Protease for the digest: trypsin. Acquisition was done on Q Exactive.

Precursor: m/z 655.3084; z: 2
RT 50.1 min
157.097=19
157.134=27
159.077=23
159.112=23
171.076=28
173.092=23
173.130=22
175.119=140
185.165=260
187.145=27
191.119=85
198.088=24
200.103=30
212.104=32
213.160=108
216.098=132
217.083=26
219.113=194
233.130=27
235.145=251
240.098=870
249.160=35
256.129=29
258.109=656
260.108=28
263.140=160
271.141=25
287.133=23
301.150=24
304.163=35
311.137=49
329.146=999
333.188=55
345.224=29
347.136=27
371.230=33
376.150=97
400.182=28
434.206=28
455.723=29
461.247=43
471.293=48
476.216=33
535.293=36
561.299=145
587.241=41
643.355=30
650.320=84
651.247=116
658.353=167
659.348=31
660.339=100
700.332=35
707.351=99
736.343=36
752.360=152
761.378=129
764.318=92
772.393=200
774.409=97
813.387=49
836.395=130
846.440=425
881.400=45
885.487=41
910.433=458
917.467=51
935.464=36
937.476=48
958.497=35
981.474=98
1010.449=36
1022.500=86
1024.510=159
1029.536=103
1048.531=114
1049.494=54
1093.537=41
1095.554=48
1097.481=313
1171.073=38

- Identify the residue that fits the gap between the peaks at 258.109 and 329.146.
  A residue mass of 71.037, that of alanine (A), matches the observed gap of 71.037.

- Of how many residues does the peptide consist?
  11 residues in total.

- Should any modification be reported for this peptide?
  Yes - acetylation on the N-terminus and oxidation on M8.

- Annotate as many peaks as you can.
  240.098 → b2-H2O
258.109 → b2
271.141 → int(QAA)
301.150 → a3
311.137 → b3-H2O
329.146 → b3
371.230 → y3-NH3
376.150 → int(PYD)
400.182 → b4
455.723 → y7²⁺
471.293 → y4-CH4SO
535.293 → y4
650.320 → y5
651.247 → int(PYDM[Oxidation]Q)
813.387 → y6
846.440 → y7-CH4SO
910.433 → y7
981.474 → y8

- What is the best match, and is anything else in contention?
  #1 [Acetyl]-SQAAPYDM[Oxidation]QIK (confident, 99%)